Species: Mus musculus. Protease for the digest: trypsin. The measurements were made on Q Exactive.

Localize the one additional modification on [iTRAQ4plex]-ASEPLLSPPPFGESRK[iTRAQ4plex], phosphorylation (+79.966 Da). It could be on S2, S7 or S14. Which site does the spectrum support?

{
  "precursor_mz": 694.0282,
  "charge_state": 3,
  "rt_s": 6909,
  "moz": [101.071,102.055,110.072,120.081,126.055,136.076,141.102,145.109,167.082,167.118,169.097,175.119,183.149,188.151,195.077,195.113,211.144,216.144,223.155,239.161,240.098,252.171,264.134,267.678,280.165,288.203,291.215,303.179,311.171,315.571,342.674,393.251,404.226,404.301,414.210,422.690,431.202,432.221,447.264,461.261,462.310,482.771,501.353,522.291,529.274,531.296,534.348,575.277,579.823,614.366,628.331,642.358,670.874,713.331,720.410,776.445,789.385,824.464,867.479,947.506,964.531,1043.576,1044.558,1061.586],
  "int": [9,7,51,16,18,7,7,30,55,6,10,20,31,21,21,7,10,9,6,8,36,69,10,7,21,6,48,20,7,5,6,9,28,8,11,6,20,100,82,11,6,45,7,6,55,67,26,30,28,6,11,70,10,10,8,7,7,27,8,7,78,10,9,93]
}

[iTRAQ4plex]-ASEPLLS[Phospho]PPPFGESRK[iTRAQ4plex], modified at S7. There is a fit between b3 at 432.221, b4 at 529.274 and b5 at 642.358 and S7, and none between b3 at 432.221, b4 at 529.274 and b5 at 642.358 and S2. It is S7, and not S14, that fits y8^2 at 531.296, y7 at 964.531 and y8 at 1061.586.

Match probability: 0.99
Peak identities: immonium E = 102.055, immonium F = 120.081, cleaved tag = 145.109, internal PP-CO = 167.118, internal PL-CO = 183.149, a1 = 188.151, internal PP = 195.113, internal PL = 211.144, b1 = 216.144, y3^2 = 267.678, y1 = 291.215, b2 = 303.179, a3 = 404.226, b3-H2O = 414.210, b3 = 432.221, y7^2 = 482.771, y8-H2O^2 = 522.291, b4 = 529.274, y8^2 = 531.296, y3 = 534.348, y9^2 = 579.823, a5 = 614.366, b5 = 642.358, y11-H3PO4^2 = 670.874, y5 = 720.410, b7-H3PO4 = 824.464, y6 = 867.479, y7-NH3 = 947.506, y7 = 964.531, y8-H2O = 1043.576, y8-NH3 = 1044.558, y8 = 1061.586